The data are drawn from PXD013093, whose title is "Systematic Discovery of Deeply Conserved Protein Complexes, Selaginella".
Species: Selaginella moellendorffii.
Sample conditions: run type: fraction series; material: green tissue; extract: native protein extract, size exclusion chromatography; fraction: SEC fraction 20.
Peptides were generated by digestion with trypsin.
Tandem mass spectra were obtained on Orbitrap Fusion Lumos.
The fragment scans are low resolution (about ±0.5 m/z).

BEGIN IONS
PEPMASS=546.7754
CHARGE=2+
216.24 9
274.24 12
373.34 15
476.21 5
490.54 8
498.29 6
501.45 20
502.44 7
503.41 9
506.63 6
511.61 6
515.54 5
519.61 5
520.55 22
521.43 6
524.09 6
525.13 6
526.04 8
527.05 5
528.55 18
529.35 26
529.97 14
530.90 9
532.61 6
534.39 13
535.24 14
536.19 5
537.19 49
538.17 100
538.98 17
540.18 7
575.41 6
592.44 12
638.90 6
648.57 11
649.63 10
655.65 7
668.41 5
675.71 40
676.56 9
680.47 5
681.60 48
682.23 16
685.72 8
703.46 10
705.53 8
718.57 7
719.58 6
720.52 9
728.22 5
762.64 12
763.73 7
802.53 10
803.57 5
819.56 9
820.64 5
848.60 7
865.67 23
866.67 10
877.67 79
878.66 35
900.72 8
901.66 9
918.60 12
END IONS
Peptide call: SQDNFQVVR, near certain, 99%
PTMs: none
Molecular formula: C46H73N15O16
Theoretical neutral mass: 1091.5360 Da
Precursor error: +0.3 ppm
Order taken from the database: none
Peak identities:
y(2): 274.24
y(3): 373.34
y(4): 501.45
y(5): 648.57
y(6): 762.64
y(7): 877.67
y(8)^2: 503.41
b(2): 216.24
b(5): 592.44
b(6): 720.52
b(7): 819.56
b(8): 918.60
b(5)-17: 575.41
b(6)-17: 703.46
b(7)-17: 802.53
b(8)-18: 900.72
b(8)-17: 901.66
parent-18^2: 538.17
y(4) iso1: 502.44
y(6) iso1: 763.73
b(7)-17 iso1: 803.57
b(7) iso1: 820.64
y(7) iso1: 878.66